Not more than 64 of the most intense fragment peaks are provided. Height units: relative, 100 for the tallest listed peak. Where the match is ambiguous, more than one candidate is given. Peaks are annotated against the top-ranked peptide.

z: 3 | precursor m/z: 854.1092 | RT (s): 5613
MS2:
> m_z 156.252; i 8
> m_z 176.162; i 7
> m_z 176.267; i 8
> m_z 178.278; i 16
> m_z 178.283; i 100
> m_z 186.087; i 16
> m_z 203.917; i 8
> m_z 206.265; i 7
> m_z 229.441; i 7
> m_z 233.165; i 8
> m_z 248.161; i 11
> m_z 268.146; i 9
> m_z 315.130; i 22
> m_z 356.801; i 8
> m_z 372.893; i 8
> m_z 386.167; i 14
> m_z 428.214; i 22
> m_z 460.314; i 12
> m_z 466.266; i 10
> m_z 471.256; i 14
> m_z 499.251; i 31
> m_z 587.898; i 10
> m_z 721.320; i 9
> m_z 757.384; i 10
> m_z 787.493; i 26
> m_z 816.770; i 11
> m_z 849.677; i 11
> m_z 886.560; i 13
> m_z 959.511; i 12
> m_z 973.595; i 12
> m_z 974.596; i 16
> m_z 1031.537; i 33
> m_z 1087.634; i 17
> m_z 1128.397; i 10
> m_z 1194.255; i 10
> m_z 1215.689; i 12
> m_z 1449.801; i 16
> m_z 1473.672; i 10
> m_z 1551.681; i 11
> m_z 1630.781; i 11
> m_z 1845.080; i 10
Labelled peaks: y2 248.161, y4 460.314, y7 787.493, y8 886.560, y9 973.595, y10 1087.634, y11 1215.689, y13 1449.801, y19 2+ 1031.537, b2 186.087, b3 315.130, b4 428.214, b5 499.251, b14 1473.672, a5 471.256
Match: GQEIAPEDLSASFQNSVIDVLVTK [very strong]
Calculated mass: 2559.3068 Da
Error: -0.4 ppm
Explained intensity: 43%
Backbone bonds with an ion: 12 of 23
Source protein: tRNA N6-adenosine threonylcarbamoyltransferase (tsaD, O05518)
Protein's organism: Bacillus subtilis
Measured neutral mass: 2559.306 Da
Order taken from the database: G1-Q2, P6-A11, S12-F13, I18-V20, L21-V22, T23-K24

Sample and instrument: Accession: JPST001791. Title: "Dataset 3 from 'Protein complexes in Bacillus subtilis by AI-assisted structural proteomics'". The sample analysed here came from Bacillus subtilis subsp. subtilis str. 168. The sample: strain: 168; material: cells, soluble proteome; treatment: in-cell crosslinking with DSSO; extract: crosslinked peptides enriched by cation exchange and size exclusion chromatography. The peptides come from proteins digested with trypsin. Instrument used: Orbitrap Fusion Lumos.